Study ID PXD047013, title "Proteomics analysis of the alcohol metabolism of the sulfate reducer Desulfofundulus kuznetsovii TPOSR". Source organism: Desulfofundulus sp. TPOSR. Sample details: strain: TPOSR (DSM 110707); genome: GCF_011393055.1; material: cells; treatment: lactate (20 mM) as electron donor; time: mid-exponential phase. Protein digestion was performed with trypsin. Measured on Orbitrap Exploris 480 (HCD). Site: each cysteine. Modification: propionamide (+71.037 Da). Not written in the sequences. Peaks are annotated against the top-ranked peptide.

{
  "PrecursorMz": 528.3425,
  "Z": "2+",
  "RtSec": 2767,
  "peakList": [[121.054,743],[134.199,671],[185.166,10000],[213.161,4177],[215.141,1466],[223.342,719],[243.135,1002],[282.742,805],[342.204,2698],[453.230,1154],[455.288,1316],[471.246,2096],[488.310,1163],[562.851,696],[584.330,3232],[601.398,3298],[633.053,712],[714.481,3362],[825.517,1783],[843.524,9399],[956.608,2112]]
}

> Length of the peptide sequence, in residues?
It has 9 residues.

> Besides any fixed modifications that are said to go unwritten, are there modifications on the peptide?
Negative.

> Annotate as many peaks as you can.
y4 488.310, y5 601.398, y6 714.481, y7 843.524, y8 956.608, b2 213.161, b3 342.204, b4 455.288, y7-H2O 825.517, a2 185.166, LE-CO internal 215.141, LE internal 243.135, EILD internal 471.246

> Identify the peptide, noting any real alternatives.
* VLEILDLIK [very strong, 99%]